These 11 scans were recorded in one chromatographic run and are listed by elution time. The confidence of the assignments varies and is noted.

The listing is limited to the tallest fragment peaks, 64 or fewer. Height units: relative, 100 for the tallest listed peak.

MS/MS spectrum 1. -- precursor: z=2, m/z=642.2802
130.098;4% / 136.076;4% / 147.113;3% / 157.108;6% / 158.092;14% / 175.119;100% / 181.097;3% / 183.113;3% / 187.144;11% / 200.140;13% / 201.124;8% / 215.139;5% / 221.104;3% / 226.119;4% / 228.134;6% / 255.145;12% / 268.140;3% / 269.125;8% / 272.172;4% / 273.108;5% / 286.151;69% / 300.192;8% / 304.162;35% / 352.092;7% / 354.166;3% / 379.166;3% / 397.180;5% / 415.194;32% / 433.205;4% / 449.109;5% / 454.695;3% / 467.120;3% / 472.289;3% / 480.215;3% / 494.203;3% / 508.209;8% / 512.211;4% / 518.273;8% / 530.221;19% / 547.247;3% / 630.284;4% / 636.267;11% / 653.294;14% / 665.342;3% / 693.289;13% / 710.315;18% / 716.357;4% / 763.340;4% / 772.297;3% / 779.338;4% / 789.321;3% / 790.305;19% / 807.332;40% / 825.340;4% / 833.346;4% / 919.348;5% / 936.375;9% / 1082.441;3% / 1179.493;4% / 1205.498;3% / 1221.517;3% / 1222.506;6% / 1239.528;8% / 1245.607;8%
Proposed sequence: NLIEQTNEER + a calcium ion in place of two protons (+37.947 Da) (site open)
Conf.: 90%
Protein match: Clusterin (CLU, Q29482); Neutral mass: 1282.546 Da
Fragment ions:
130.098;4% (?) / 136.076;4% (?) / 147.113;3% (?) / 157.108;6% (y1-H2O+) / 158.092;14% (y1-NH3+) / 175.119;100% (y1+) / 181.097;3% (?) / 183.113;3% (?) / 187.144;11% (?) / 200.140;13% (a2+) / 201.124;8% (?) / 215.139;5% (?) / 221.104;3% (?) / 226.119;4% (?) / 228.134;6% (b2+) / 255.145;12% (?) / 268.140;3% (?) / 269.125;8% (?) / 272.172;4% (?) / 273.108;5% (?) / 286.151;69% (y2-H2O+) / 300.192;8% (?) / 304.162;35% (y2+) / 352.092;7% (?) / 354.166;3% (?) / 379.166;3% (?) / 397.180;5% (?) / 415.194;32% (y3-H2O+) / 433.205;4% (y3+) / 449.109;5% (?) / 454.695;3% (?) / 467.120;3% (?) / 472.289;3% (?) / 480.215;3% (a4+) / 494.203;3% (?) / 508.209;8% (b4+) / 512.211;4% (?) / 518.273;8% (?) / 530.221;19% (y4-NH3+) / 547.247;3% (y4+) / 630.284;4% (y5-H2O+) / 636.267;11% (b5+) / 653.294;14% (?) / 665.342;3% (?) / 693.289;13% (?) / 710.315;18% (?) / 716.357;4% (?) / 763.340;4% (?) / 772.297;3% (?) / 779.338;4% (?) / 789.321;3% (?) / 790.305;19% (?) / 807.332;40% (?) / 825.340;4% (?) / 833.346;4% (b7-H2O+) / 919.348;5% (?) / 936.375;9% (?) / 1082.441;3% (?) / 1179.493;4% (?) / 1205.498;3% (?) / 1221.517;3% (?) / 1222.506;6% (?) / 1239.528;8% (?) / 1245.607;8% (?)

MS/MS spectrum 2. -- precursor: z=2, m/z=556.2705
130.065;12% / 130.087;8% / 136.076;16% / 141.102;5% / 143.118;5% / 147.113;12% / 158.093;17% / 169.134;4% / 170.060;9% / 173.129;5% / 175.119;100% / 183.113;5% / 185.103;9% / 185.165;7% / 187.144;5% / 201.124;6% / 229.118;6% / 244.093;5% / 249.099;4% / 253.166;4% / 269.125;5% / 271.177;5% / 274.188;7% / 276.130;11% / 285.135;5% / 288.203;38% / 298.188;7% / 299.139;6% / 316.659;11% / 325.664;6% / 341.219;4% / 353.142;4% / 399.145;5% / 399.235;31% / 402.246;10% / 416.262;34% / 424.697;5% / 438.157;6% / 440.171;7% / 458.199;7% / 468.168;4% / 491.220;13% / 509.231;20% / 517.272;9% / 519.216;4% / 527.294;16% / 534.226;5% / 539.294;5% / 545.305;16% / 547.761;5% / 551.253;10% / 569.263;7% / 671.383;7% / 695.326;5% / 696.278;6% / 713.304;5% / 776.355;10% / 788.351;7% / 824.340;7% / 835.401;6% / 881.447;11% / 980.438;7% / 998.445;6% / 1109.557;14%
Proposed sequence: IDQSVEQLR with an aluminium ion in place of three protons (+23.958 Da) (unlocalised)
Conf.: 90%
Protein match: Apolipoprotein A-IV (APOA4, F6RZ27); Neutral mass: 1110.526 Da
Fragment ions:
130.065;12% (?) / 130.087;8% (?) / 136.076;16% (?) / 141.102;5% (?) / 143.118;5% (?) / 147.113;12% (?) / 158.093;17% (y1-NH3+) / 169.134;4% (?) / 170.060;9% (?) / 173.129;5% (?) / 175.119;100% (y1+) / 183.113;5% (?) / 185.103;9% (?) / 185.165;7% (?) / 187.144;5% (?) / 201.124;6% (a2+) / 229.118;6% (b2+) / 244.093;5% (DQ internal) / 249.099;4% (?) / 253.166;4% (?) / 269.125;5% (?) / 271.177;5% (y2-NH3+) / 274.188;7% (?) / 276.130;11% (y4-H2O++) / 285.135;5% (y4++) / 288.203;38% (y2+) / 298.188;7% (?) / 299.139;6% (?) / 316.659;11% (?) / 325.664;6% (y5-H2O++) / 341.219;4% (?) / 353.142;4% (?) / 399.145;5% (?) / 399.235;31% (y3-NH3+) / 402.246;10% (?) / 416.262;34% (y3+) / 424.697;5% (?) / 438.157;6% (?) / 440.171;7% (?) / 458.199;7% (?) / 468.168;4% (QSVE(+23.96) internal) / 491.220;13% (?) / 509.231;20% (?) / 517.272;9% (?) / 519.216;4% (?) / 527.294;16% (?) / 534.226;5% (?) / 539.294;5% (?) / 545.305;16% (?) / 547.761;5% (precursor-NH3++) / 551.253;10% (y4-H2O+) / 569.263;7% (y4+) / 671.383;7% (?) / 695.326;5% (?) / 696.278;6% (b6+) / 713.304;5% (?) / 776.355;10% (?) / 788.351;7% (?) / 824.340;7% (b7+) / 835.401;6% (?) / 881.447;11% (?) / 980.438;7% (y8-H2O+) / 998.445;6% (y8+) / 1109.557;14% (?)

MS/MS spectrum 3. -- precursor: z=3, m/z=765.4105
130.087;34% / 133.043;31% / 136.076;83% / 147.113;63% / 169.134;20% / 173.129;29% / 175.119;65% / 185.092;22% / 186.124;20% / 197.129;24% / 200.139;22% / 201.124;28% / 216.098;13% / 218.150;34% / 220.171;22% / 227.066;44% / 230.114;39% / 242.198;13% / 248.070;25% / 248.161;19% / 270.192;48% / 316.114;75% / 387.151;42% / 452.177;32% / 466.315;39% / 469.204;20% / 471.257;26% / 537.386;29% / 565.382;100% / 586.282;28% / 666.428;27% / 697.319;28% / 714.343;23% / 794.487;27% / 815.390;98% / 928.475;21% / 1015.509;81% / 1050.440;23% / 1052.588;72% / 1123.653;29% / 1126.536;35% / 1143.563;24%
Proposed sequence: RIPVVTQGSNVQSLTQDD(-18.01)GVAK
Conf.: 80%
Also possible: RIPVVTQGSNVQSLTQD(-18.01)DGVAK (prob. 5%)
Too few site-determining ions to place the modification firmly.
Protein match: Complement C3 (C3, A0A9L0RG95); Neutral mass: 2293.210 Da
Fragment ions, taking the likeliest candidate:
130.087;34% (y1-NH3+) / 133.043;31% (?) / 136.076;83% (?) / 147.113;63% (y1+) / 169.134;20% (PV-CO internal) / 173.129;29% (?) / 175.119;65% (b3-H2O++) / 185.092;22% (?) / 186.124;20% (?) / 197.129;24% (PV internal) / 200.139;22% (y2-H2O+) / 201.124;28% (y2-NH3+) / 216.098;13% (QS internal) / 218.150;34% (y2+) / 220.171;22% (?) / 227.066;44% (?) / 230.114;39% (TQ internal) / 242.198;13% (a2+) / 248.070;25% (?) / 248.161;19% (?) / 270.192;48% (b2+) / 316.114;75% (?) / 387.151;42% (?) / 452.177;32% (?) / 466.315;39% (b4+) / 469.204;20% (?) / 471.257;26% (y5+) / 537.386;29% (a5+) / 565.382;100% (b5+) / 586.282;28% (y6+) / 666.428;27% (b6+) / 697.319;28% (y7-NH3+) / 714.343;23% (y7+) / 794.487;27% (b7+) / 815.390;98% (y8+) / 928.475;21% (y9+) / 1015.509;81% (y10+) / 1050.440;23% (?) / 1052.588;72% (b10+) / 1123.653;29% (?) / 1126.536;35% (y11-NH3+) / 1143.563;24% (y11+)

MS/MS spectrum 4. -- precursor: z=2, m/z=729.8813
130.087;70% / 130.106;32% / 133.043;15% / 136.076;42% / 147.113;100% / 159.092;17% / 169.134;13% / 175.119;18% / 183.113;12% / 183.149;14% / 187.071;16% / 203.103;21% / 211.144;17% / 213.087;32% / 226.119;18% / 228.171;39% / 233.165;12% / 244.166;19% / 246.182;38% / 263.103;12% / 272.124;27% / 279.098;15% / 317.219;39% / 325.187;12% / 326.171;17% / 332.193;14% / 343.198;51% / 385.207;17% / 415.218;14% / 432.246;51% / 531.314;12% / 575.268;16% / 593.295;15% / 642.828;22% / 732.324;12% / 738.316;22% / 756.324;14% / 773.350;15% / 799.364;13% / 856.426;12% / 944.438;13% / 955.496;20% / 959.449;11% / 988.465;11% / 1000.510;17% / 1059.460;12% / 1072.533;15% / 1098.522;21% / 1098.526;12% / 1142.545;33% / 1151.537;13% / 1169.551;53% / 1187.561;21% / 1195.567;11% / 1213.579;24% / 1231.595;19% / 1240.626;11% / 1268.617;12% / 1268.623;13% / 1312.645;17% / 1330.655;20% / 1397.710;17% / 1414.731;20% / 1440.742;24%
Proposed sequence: not identified
Neutral mass: 1457.748 Da

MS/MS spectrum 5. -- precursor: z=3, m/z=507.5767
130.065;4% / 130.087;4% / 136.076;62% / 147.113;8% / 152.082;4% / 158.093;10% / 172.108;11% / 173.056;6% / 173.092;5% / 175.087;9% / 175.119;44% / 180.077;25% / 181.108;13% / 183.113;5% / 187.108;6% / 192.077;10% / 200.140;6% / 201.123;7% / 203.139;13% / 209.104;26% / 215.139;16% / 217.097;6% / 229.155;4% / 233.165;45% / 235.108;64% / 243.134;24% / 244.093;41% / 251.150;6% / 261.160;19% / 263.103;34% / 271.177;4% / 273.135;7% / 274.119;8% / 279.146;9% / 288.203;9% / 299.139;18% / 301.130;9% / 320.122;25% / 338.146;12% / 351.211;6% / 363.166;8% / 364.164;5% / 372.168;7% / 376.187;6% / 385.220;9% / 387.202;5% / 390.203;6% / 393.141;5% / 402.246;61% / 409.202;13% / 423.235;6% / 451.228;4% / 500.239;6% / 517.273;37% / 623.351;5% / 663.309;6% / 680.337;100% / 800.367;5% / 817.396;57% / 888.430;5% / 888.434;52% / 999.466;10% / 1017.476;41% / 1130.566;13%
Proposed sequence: AGDFLEAHYN(+0.98)NLR
Conf.: 98%
Theoretical neutral mass: 1519.7056 Da; Precursor error: +1.8 ppm; Matched intensity: 81%; Protein match: Complement C3 (C3, A0A9L0RG95); Neutral mass: 1519.708 Da; Order taken from the database: A1-D3
Fragment ions:
130.065;4% (?) / 130.087;4% (?) / 136.076;62% (immonium Y) / 147.113;8% (?) / 152.082;4% (?) / 158.093;10% (y1-NH3+) / 172.108;11% (?) / 173.056;6% (GD internal) / 173.092;5% (?) / 175.087;9% (?) / 175.119;44% (y1+) / 180.077;25% (?) / 181.108;13% (AH-CO internal) / 183.113;5% (?) / 187.108;6% (?) / 192.077;10% (?) / 200.140;6% (?) / 201.123;7% (?) / 203.139;13% (?) / 209.104;26% (AH internal) / 215.139;16% (LE-CO internal) / 217.097;6% (?) / 229.155;4% (?) / 233.165;45% (FL-CO internal) / 235.108;64% (DF-CO internal) / 243.134;24% (LE internal) / 244.093;41% (b3+) / 251.150;6% (?) / 261.160;19% (FL internal) / 263.103;34% (DF internal) / 271.177;4% (y2-NH3+) / 273.135;7% (HY-CO internal) / 274.119;8% (?) / 279.146;9% (?) / 288.203;9% (y2+) / 299.139;18% (?) / 301.130;9% (HY internal) / 320.122;25% (GDF internal) / 338.146;12% (EAH internal) / 351.211;6% (?) / 363.166;8% (?) / 364.164;5% (?) / 372.168;7% (AHY internal) / 376.187;6% (DFL internal) / 385.220;9% (y3-NH3+) / 387.202;5% (?) / 390.203;6% (FLE internal) / 393.141;5% (YN(+0.98)N internal) / 402.246;61% (y3+) / 409.202;13% (y6++) / 423.235;6% (?) / 451.228;4% (LEAH internal) / 500.239;6% (?) / 517.273;37% (y4+) / 623.351;5% (?) / 663.309;6% (y5-NH3+) / 680.337;100% (y5+) / 800.367;5% (y6-NH3+) / 817.396;57% (y6+) / 888.430;5% (?) / 888.434;52% (y7+) / 999.466;10% (y8-H2O+) / 1017.476;41% (y8+) / 1130.566;13% (y9+)

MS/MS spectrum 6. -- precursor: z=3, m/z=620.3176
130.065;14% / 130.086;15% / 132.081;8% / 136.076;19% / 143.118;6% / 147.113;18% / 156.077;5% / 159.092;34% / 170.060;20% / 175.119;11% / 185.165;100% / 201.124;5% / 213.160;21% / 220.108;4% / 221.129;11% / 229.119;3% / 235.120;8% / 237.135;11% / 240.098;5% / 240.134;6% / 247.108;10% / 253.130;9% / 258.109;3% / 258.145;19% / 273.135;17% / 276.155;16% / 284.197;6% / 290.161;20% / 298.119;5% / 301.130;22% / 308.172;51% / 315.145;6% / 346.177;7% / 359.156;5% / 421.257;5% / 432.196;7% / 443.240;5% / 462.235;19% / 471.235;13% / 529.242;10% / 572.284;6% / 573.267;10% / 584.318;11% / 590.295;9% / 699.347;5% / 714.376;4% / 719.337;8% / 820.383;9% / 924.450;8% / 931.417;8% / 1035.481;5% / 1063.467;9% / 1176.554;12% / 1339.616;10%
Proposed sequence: VIAVHYLDQTEQWEK
Conf.: 99%
Theoretical neutral mass: 1857.9261 Da; Precursor error: +2.6 ppm; Matched intensity: 75%; Protein match: Complement C3 (C3, A0A9L0RG95); Neutral mass: 1857.931 Da; Cleavage: one end was not made by the enzyme; Order taken from the database: V1-I2, V4-H5, D8-Q9
Fragment ions:
130.065;14% (y2-NH3++) / 130.086;15% (y1-NH3+) / 132.081;8% (?) / 136.076;19% (immonium Y) / 143.118;6% (?) / 147.113;18% (y1+) / 156.077;5% (?) / 159.092;34% (immonium W) / 170.060;20% (?) / 175.119;11% (?) / 185.165;100% (a2+) / 201.124;5% (LD-CO internal) / 213.160;21% (b2+) / 220.108;4% (?) / 221.129;11% (?) / 229.119;3% (LD internal) / 235.120;8% (?) / 237.135;11% (VH internal) / 240.098;5% (EQ-H2O internal) / 240.134;6% (?) / 247.108;10% (?) / 253.130;9% (?) / 258.109;3% (EQ internal) / 258.145;19% (y2-H2O+) / 273.135;17% (HY-CO internal) / 276.155;16% (y2+) / 284.197;6% (b3+) / 290.161;20% (?) / 298.119;5% (?) / 301.130;22% (HY internal) / 308.172;51% (AVH internal) / 315.145;6% (QW internal) / 346.177;7% (?) / 359.156;5% (QTE internal) / 421.257;5% (IAVH internal) / 432.196;7% (?) / 443.240;5% (?) / 462.235;19% (y3+) / 471.235;13% (AVHY internal) / 529.242;10% (HYLD internal) / 572.284;6% (y4-H2O+) / 573.267;10% (y4-NH3+) / 584.318;11% (?) / 590.295;9% (y4+) / 699.347;5% (?) / 714.376;4% (?) / 719.337;8% (y5+) / 820.383;9% (y6+) / 924.450;8% (?) / 931.417;8% (y7-NH3+) / 1035.481;5% (?) / 1063.467;9% (y8+) / 1176.554;12% (y9+) / 1339.616;10% (y10+)

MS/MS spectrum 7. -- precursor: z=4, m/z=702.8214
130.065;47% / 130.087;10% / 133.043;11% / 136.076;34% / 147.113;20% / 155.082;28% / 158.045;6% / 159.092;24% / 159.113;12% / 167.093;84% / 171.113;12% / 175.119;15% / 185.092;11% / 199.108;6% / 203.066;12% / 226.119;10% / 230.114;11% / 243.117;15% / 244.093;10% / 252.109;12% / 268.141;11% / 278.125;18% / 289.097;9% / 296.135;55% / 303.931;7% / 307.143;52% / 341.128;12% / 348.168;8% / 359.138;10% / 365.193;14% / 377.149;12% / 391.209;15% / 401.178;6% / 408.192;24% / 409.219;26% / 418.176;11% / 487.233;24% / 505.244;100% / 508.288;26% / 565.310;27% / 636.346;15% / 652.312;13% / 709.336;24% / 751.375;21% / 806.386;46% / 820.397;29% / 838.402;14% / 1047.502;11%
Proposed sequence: (+57.02)-HTIVGADSVQC(+57.02)YHFGWSPGFPTC(+57.02)K
Conf.: 65%
Also possible: H(+57.02)TIVGADSVQC(+57.02)YHFGWSPGFPTC(+57.02)K (prob. 5%)
Too few site-determining ions to place the modification firmly.
Neutral mass: 2807.256 Da
Fragment ions, taking the likeliest candidate:
130.065;47% (?) / 130.087;10% (y1-NH3+) / 133.043;11% (immonium C(cam)) / 136.076;34% (immonium Y) / 147.113;20% (y1+) / 155.082;28% (PG internal) / 158.045;6% (?) / 159.092;24% (immonium W) / 159.113;12% (?) / 167.093;84% (a1+) / 171.113;12% (PT-CO internal) / 175.119;15% (?) / 185.092;11% (SP internal) / 199.108;6% (PT internal) / 203.066;12% (DS internal) / 226.119;10% (?) / 230.114;11% (?) / 243.117;15% (?) / 244.093;10% (GAD internal) / 252.109;12% (?) / 268.141;11% (a2+) / 278.125;18% (b2-H2O+) / 289.097;9% (QC(+57.02) internal) / 296.135;55% (b2+) / 303.931;7% (?) / 307.143;52% (y2+) / 341.128;12% (PTC(+57.02)-H2O internal) / 348.168;8% (?) / 359.138;10% (PTC(+57.02) internal) / 365.193;14% (?) / 377.149;12% (?) / 391.209;15% (b3-H2O+) / 401.178;6% (?) / 408.192;24% (y3+) / 409.219;26% (b3+) / 418.176;11% (?) / 487.233;24% (y4-H2O+) / 505.244;100% (y4+) / 508.288;26% (b4+) / 565.310;27% (b5+) / 636.346;15% (b6+) / 652.312;13% (y5+) / 709.336;24% (y6+) / 751.375;21% (b7+) / 806.386;46% (y7+) / 820.397;29% (b8-H2O+) / 838.402;14% (b8+) / 1047.502;11% (?)

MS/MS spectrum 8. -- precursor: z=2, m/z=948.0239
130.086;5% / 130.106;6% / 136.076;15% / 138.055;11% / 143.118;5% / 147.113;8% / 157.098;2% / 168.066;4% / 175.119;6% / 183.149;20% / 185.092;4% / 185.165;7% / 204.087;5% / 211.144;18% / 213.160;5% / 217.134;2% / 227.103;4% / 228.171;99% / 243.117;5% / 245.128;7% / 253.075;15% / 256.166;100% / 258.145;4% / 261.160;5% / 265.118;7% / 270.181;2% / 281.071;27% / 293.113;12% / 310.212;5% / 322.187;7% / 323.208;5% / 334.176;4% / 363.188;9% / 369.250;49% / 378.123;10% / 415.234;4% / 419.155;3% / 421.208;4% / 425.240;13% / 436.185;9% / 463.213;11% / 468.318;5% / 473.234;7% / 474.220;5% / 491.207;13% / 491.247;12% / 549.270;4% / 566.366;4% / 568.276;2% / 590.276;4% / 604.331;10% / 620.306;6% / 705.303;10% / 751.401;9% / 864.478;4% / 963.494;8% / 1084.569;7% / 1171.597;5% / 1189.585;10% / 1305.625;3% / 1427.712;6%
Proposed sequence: (+57.02)-VVLVGAQSGYLFIQTDK
Conf.: 90%
Theoretical neutral mass: 1894.0200 Da; Precursor error: +7.0 ppm; Matched intensity: 58%; Protein match: Complement C3 (C3, A0A9L0RG95); Neutral mass: 1894.033 Da; Order taken from the database: G5-Q7, G9-Y10, T15-D16
Fragment ions:
130.086;5% (y1-NH3+) / 130.106;6% (?) / 136.076;15% (immonium Y) / 138.055;11% (?) / 143.118;5% (?) / 147.113;8% (y1+) / 157.098;2% (b1+) / 168.066;4% (?) / 175.119;6% (?) / 183.149;20% (?) / 185.092;4% (?) / 185.165;7% (VL-CO internal) / 204.087;5% (?) / 211.144;18% (?) / 213.160;5% (VL internal) / 217.134;2% (?) / 227.103;4% (?) / 228.171;99% (a2+) / 243.117;5% (?) / 245.128;7% (?) / 253.075;15% (?) / 256.166;100% (b2+) / 258.145;4% (?) / 261.160;5% (LF internal) / 265.118;7% (?) / 270.181;2% (LVG internal) / 281.071;27% (?) / 293.113;12% (?) / 310.212;5% (?) / 322.187;7% (?) / 323.208;5% (?) / 334.176;4% (GYL internal) / 363.188;9% (y3+) / 369.250;49% (b3+) / 378.123;10% (?) / 415.234;4% (?) / 419.155;3% (?) / 421.208;4% (SGYL internal) / 425.240;13% (?) / 436.185;9% (QSGY internal) / 463.213;11% (?) / 468.318;5% (b4+) / 473.234;7% (y4-H2O+) / 474.220;5% (y4-NH3+) / 491.207;13% (?) / 491.247;12% (y4+) / 549.270;4% (?) / 566.366;4% (?) / 568.276;2% (?) / 590.276;4% (?) / 604.331;10% (y5+) / 620.306;6% (?) / 705.303;10% (?) / 751.401;9% (y6+) / 864.478;4% (y7+) / 963.494;8% (?) / 1084.569;7% (y9+) / 1171.597;5% (y10+) / 1189.585;10% (?) / 1305.625;3% (?) / 1427.712;6% (y13+)

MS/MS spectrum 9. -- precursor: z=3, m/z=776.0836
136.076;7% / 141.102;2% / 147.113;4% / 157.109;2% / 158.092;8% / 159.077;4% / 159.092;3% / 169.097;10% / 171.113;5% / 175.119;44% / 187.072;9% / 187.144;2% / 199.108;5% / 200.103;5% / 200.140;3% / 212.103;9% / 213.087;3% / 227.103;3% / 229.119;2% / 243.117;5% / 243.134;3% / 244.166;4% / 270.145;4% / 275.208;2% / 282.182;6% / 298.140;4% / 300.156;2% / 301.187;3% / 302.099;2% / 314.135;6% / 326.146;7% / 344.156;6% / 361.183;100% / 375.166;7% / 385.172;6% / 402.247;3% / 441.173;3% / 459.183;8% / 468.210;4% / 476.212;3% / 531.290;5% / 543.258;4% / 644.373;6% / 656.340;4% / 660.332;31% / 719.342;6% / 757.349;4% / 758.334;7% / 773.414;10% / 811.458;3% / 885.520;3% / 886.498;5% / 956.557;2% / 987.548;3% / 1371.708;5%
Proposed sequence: VSLPNYPAIPTDATLELQ(+0.98)NLR
Conf.: 85%
Theoretical neutral mass: 2325.2216 Da; Precursor error: +3.2 ppm; Matched intensity: 34%; Protein match: Aggrecan core protein (ACAN, F7C3C6); Neutral mass: 2325.229 Da; Order taken from the database: V1-I9, P10-A13, N19-L20
Fragment ions:
136.076;7% (immonium Y) / 141.102;2% (?) / 147.113;4% (?) / 157.109;2% (y1-H2O+) / 158.092;8% (y1-NH3+) / 159.077;4% (?) / 159.092;3% (?) / 169.097;10% (b2-H2O+) / 171.113;5% (?) / 175.119;44% (y1+) / 187.072;9% (?) / 187.144;2% (?) / 199.108;5% (?) / 200.103;5% (?) / 200.140;3% (?) / 212.103;9% (?) / 213.087;3% (?) / 227.103;3% (?) / 229.119;2% (?) / 243.117;5% (?) / 243.134;3% (?) / 244.166;4% (?) / 270.145;4% (?) / 275.208;2% (?) / 282.182;6% (b3-H2O+) / 298.140;4% (?) / 300.156;2% (?) / 301.187;3% (?) / 302.099;2% (?) / 314.135;6% (PTD internal) / 326.146;7% (?) / 344.156;6% (?) / 361.183;100% (?) / 375.166;7% (PNY internal) / 385.172;6% (PTDA internal) / 402.247;3% (y3+) / 441.173;3% (?) / 459.183;8% (?) / 468.210;4% (?) / 476.212;3% (?) / 531.290;5% (y4+) / 543.258;4% (PNYPA internal) / 644.373;6% (y5+) / 656.340;4% (b6-H2O+) / 660.332;31% (?) / 719.342;6% (?) / 757.349;4% (?) / 758.334;7% (?) / 773.414;10% (y6+) / 811.458;3% (?) / 885.520;3% (?) / 886.498;5% (y7+) / 956.557;2% (?) / 987.548;3% (y8+) / 1371.708;5% (y12+)

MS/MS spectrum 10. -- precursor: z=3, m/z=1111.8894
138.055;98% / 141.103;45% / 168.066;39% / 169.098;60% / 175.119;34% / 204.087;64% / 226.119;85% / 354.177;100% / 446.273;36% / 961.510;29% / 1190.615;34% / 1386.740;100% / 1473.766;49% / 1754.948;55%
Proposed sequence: GESQLSC(+57.02)YEVAPQQPALSPVTQC(+57.02)LLESALR picked at isotope +2
Conf.: 60%
Neutral mass: 3332.646 Da (M+2 peak)
Fragment ions:
138.055;98% (?) / 141.103;45% (AP-CO internal) / 168.066;39% (?) / 169.098;60% (AP internal) / 175.119;34% (y1+) / 204.087;64% (?) / 226.119;85% (PQ internal) / 354.177;100% (PQQ internal) / 446.273;36% (y4+) / 961.510;29% (y8+) / 1190.615;34% (y10+) / 1386.740;100% (y12+) / 1473.766;49% (y13+) / 1754.948;55% (y16+)

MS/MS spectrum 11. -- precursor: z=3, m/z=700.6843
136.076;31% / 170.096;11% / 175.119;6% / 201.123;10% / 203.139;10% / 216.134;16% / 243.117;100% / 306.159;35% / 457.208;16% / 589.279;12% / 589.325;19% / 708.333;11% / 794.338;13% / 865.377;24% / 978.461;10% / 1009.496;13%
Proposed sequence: M(+15.99)VETT(-18.01)AYALLTSLSLSDMR
Conf.: 15%
Also possible: M(+15.99)VET(-18.01)TAYALLTSLSLSDMR (prob. 15%); M(+15.99)VE(-18.01)TTAYALLTSLSLSDMR (prob. 10%)
Too few site-determining ions to place the modification firmly.
Neutral mass: 2099.031 Da
Fragment ions, taking the likeliest candidate:
136.076;31% (immonium Y) / 170.096;11% (?) / 175.119;6% (y1+) / 201.123;10% (SL internal) / 203.139;10% (?) / 216.134;16% (?) / 243.117;100% (?) / 306.159;35% (y2+) / 457.208;16% (?) / 589.279;12% (?) / 589.325;19% (?) / 708.333;11% (y6+) / 794.338;13% (b7+) / 865.377;24% (b8+) / 978.461;10% (b9+) / 1009.496;13% (y9+)

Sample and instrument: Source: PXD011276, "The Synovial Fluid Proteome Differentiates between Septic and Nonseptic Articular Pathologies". The specimen is from Equus caballus. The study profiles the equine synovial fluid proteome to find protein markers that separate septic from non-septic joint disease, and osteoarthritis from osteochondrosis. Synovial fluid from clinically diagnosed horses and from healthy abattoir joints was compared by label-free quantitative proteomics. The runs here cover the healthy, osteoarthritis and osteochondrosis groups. Synovial fluid treated with hyaluronidase, low-abundance proteins enriched with ProteoMiner beads, on-bead trypsin digestion with RapiGest; nano-LC C18 2 h gradient, Q Exactive HF positive DDA top12 HCD; Progenesis QI label-free quantification. The protease used was trypsin.